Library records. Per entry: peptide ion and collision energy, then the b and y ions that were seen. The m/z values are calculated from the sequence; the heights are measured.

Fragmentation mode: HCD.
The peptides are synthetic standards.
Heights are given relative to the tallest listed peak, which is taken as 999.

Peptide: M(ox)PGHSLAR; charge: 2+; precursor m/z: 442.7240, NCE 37
175.119 999 [y1]
246.156 81 [y2]
320.680 78 [y6^2+]
369.206 126 [y7^2+]
446.272 551 [y4]
583.331 425 [y5]
640.353 437 [y6]
737.405 247 [y7]

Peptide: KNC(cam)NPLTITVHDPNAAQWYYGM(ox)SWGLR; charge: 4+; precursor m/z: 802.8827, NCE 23
175.119 9 [y1]
288.203 3 [y2]
307.639 3 [b5^2+]
345.224 14 [y3]
493.232 14 [y8^2+]
531.304 7 [y4]
535.600 3 [b14^3+]
559.279 11 [b15^3+]
574.763 13 [y9^2+]
582.958 4 [b16^3+]
618.336 8 [y5]
667.803 9 [y10^2+]
687.671 17 [b18^3+]
697.348 8 [b12^2+]
731.832 4 [y11^2+]
742.025 5 [b19^3+]
765.371 10 [y6]
802.896 999 [b14^2+]
822.393 43 [y7]
838.415 24 [b15^2+]
873.933 24 [b16^2+]
937.963 76 [b17^2+]
985.456 51 [y8]
989.462 5 [y25^3+]
1031.002 25 [b18^2+]
1112.534 16 [b19^2+]
1148.519 21 [y9]
1334.599 10 [y10]

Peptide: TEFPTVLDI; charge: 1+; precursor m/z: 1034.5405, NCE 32
231.098 999 [b2]
247.129 159 [y2]
360.213 97 [y3]
378.166 763 [b3]
459.281 72 [y4]
475.219 152 [b4]
576.266 222 [b5]
657.382 840 [y6]
675.335 540 [b6]
788.419 231 [b7]
804.450 412 [y7]

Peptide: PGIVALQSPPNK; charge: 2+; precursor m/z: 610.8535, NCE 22
147.113 398 [y1]
155.081 401 [b2]
268.166 675 [b3]
367.234 662 [b4]
438.271 470 [b5]
455.261 867 [y4]
542.293 667 [y5]
551.355 270 [b6]
670.352 651 [y6]
679.414 421 [b7]
783.436 439 [y7]
854.473 999 [y8]
953.541 505 [y9]

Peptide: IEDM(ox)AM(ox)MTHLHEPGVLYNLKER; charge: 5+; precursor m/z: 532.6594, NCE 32
175.119 315 [y1]
243.134 438 [b2]
273.174 67 [y4^2+]
304.162 127 [y2]
358.161 50 [b3]
396.896 466 [y10^3+]
411.727 201 [y6^2+]
432.257 325 [y3]
468.269 400 [y7^2+]
485.597 85 [y12^3+]
517.803 117 [y8^2+]
523.291 138 [y13^3+]
545.341 246 [y4]
546.314 282 [y9^2+]
594.840 999 [y10^2+]
602.660 94 [y15^3+]
646.340 180 [y16^3+]
659.383 607 [y5]
695.352 183 [y17^3+]
719.031 339 [y18^3+]
784.433 111 [y13^2+]
822.447 557 [y6]
862.876 55 [b15^2+]
935.531 279 [y7]
1091.621 83 [y9]
1114.513 55 [b19^2+]
1188.674 149 [y10]

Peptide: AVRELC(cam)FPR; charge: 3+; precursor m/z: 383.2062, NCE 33
136.589 46 [y2^2+]
164.111 10 [b3^2+]
171.113 71 [b2]
175.119 686 [y1]
210.124 21 [y3^2+]
228.632 29 [b4^2+]
272.172 999 [y2]
285.174 34 [b5^2+]
290.139 11 [y4^2+]
327.214 150 [b3]
365.189 8 [b6^2+]
419.240 511 [y3]
456.257 351 [b4]
487.250 9 [b8^2+]
489.253 452 [y7^2+]
538.787 315 [y8^2+]
569.341 292 [b5]
579.271 340 [y4]
692.355 51 [y5]
729.371 107 [b6]
821.397 58 [y6]

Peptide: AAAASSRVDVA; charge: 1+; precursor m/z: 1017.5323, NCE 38
143.081 192 [b2]
189.123 29 [y2]
214.119 518 [b3]
285.156 241 [b4]
372.188 113 [b5]
559.320 29 [y5]
615.321 370 [b7]
646.352 71 [y6]
714.389 41 [b8]
804.421 31 [y8]
829.416 999 [b9]
928.485 119 [b10]
946.495 413 [y10]